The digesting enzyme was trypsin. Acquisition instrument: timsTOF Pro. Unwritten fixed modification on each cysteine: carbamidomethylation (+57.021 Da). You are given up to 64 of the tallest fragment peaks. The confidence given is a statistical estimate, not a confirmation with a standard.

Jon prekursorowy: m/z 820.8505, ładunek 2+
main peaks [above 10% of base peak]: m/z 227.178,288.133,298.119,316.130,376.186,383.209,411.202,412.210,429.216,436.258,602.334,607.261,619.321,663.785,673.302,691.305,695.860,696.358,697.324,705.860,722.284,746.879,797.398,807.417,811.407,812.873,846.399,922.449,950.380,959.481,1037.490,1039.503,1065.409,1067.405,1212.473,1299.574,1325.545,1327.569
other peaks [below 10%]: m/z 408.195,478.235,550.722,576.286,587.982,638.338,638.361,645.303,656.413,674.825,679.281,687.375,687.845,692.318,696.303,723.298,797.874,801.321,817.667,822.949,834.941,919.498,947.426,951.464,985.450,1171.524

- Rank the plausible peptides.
  EWIFDMPDGQSCR
Posterior probability: 99%

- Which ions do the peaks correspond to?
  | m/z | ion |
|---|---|
| 288.133 | a2 |
| 298.119 | b2-H2O |
| 316.130 | b2 |
| 376.186 | internal IFD |
| 411.202 | b3-H2O |
| 429.216 | b3 |
| 576.286 | b4 |
| 607.261 | y5 |
| 673.302 | b5-H2O |
| 691.305 | b5 |
| 722.284 | y6 |
| 801.321 | y7-H2O |
| 950.380 | y8 |
| 1065.409 | y9 |
| 1212.473 | y10 |
| 1325.545 | y11 |

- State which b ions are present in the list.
  b2, b3, b4 and b5.

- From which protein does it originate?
  (3R)-3-hydroxyacyl-CoA dehydrogenase (EDS130_LOCUS7262, A0A813W526, Adineta ricciae), residues 315 to 327; it is shared, with other genes numbering 10.